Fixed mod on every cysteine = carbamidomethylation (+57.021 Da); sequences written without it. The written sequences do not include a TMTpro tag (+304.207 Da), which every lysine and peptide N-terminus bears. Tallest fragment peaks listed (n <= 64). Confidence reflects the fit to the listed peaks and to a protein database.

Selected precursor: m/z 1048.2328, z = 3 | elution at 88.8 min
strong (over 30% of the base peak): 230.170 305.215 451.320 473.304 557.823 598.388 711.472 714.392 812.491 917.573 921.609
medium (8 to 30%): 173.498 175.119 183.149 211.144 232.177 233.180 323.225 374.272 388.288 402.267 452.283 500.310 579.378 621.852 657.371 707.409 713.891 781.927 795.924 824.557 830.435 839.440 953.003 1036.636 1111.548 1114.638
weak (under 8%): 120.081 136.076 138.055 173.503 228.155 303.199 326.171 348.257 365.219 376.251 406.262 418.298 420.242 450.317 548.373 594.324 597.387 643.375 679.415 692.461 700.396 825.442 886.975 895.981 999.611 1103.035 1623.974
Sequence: FKDDQANYSLNSDDPLIFK 0.99
PTMs: only the fixed ones
Calculated monoisotopic mass: 3141.6804 Da
Matched intensity: 59%
Cleavages seen: 16 of 18
Protein's organism: Rattus norvegicus
Measured neutral mass: 3141.677 Da
Stretches of unproven order: K2-D3, S12-D13
Annotation:
  120.081 imm. F
  136.076 imm. Y
  183.149 internal PL-CO
  211.144 internal PL
  305.215 cleaved tag
  326.171 internal DPL
  451.320 y1
  452.283 b1
  500.310 b3^2+
  557.823 b4^2+
  598.388 y2
  621.852 b5^2+
  657.371 b6^2+
  711.472 y3
  714.392 b7^2+
  795.924 b8^2+
  824.557 y4
  830.435 b9-H2O^2+
  839.440 b9^2+
  886.975 b10-H2O^2+
  895.981 b10^2+
  921.609 y5
  953.003 b11^2+
  999.611 b3
  1036.636 y6
  1103.035 b14-NH3^2+
  1111.548 b14^2+
  1114.638 b4

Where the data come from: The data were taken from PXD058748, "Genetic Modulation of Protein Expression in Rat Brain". Sample species: Rattus norvegicus. Sample conditions: material: whole brain. Enzyme used for proteolysis: trypsin. MS instrument: Orbitrap Fusion | fragmentation: HCD.